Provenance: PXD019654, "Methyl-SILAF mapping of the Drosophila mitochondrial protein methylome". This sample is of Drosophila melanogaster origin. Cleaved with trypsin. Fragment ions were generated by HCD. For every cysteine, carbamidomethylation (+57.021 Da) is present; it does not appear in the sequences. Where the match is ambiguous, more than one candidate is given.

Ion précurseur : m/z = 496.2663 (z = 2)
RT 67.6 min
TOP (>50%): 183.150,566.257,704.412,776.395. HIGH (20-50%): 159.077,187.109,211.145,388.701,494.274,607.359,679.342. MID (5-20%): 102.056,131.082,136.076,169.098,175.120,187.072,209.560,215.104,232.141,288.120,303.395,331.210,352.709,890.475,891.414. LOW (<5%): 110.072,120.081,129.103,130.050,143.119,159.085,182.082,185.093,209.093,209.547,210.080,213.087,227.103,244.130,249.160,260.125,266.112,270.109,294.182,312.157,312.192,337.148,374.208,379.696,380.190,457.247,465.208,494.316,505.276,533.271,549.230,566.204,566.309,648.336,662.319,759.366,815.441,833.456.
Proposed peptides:
#1 TGEPLYVGR | almost certain
PTMs: none
Calculated monoisotopic mass: 990.5134 Da
Matched intensity: 40%
Backbone bonds with an ion: 8 of 8
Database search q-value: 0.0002
Observed mass: 990.518 Da
Order not fixed by the main ion series: none
Annotation: y1 +R 175.120, y2 +G 232.141, y3 +V 331.210, y4 +Y 494.274, y5 +L 607.359, y6 +P 704.412, y6 2+ 352.709, y7 +E 833.456, y8 +G 890.475, b2 +TG 159.077, b3 +E 288.120, y7-H2O 815.441, b3-H2O 270.109, a2 131.082, a3 260.125, internal-PLY 374.208, imm E 102.056, imm Y 136.076